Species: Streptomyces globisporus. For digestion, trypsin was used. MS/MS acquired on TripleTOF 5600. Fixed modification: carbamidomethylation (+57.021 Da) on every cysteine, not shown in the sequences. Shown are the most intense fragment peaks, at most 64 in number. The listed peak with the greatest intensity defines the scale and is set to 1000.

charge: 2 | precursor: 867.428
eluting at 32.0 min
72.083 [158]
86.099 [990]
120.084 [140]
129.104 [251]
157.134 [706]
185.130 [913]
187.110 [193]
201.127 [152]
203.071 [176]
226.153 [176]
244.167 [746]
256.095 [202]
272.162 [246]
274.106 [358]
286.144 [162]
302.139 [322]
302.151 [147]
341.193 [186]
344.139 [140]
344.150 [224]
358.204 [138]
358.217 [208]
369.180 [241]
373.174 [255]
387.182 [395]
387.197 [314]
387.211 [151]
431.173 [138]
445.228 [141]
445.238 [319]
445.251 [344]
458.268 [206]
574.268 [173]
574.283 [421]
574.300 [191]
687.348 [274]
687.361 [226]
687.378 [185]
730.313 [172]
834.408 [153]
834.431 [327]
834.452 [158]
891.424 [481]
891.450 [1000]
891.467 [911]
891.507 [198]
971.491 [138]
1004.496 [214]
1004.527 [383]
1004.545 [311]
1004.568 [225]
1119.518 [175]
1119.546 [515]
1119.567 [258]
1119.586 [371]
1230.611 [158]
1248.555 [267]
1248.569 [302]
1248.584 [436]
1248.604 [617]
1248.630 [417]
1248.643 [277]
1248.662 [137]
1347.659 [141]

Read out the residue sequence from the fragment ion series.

The precursor, m/z 867.428 with charge state 2+, has neutral mass 1732.841 Da.

The y ladder begins at 19.018 (water plus a proton) and is read from the C-terminus:
y2 244.167: +225.149 = tentatively K + P, order unknown
y3 358.204: +114.037 = N
y4 445.238: +87.034 = S
y5 574.283: +129.045 = E
y6 687.361: +113.078 = L/I
y7 834.431: +147.070 = F
y8 891.450: +57.019 = G
y9 1004.545: +113.095 = L/I
y10 1119.567: +115.022 = D
y11 1248.604: +129.037 = E
y12 1347.659: +99.055 = V
MH+ exceeds the last y ion by 386.19, corresponding to an unresolved gap

In the b series, reading runs from the N-terminus and begins at a proton (1.007):
b2 185.130: +184.123 = tentatively A + L/I, order unknown
b3 272.162: +87.032 = S
b4 387.182: +115.020 = D
b? 730.313: +343.131 = an unresolved gap

Together the steps give [184.123]SDVEDLGFLESN[225.149], with each open stretch written as its mass. L stands for leucine or isoleucine, which have the same mass.

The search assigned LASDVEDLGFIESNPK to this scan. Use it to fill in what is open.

LA weighs 184.121, for the gap of 184.123.
PK weighs 225.148, for the gap of 225.149.
The peptide's calculated mass is 1732.852 Da.

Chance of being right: 0.99
Matched peaks: 891.450 y8, 86.099 L/I immonium, 185.130 b2, 244.167 y2, 157.134 a2, 1248.604 y11, 574.283 y5, 387.182 b4, 834.431 y7, 445.238 y4, 1004.545 y9, 1119.567 y10, 272.162 b3, 369.180 b4-H2O, 687.361 y6, 226.153 y2-H2O, 730.313 b7, 72.083 V immonium, 1230.611 y11-H2O, 1347.659 y12, 358.204 y3, 431.173 internal-SDVE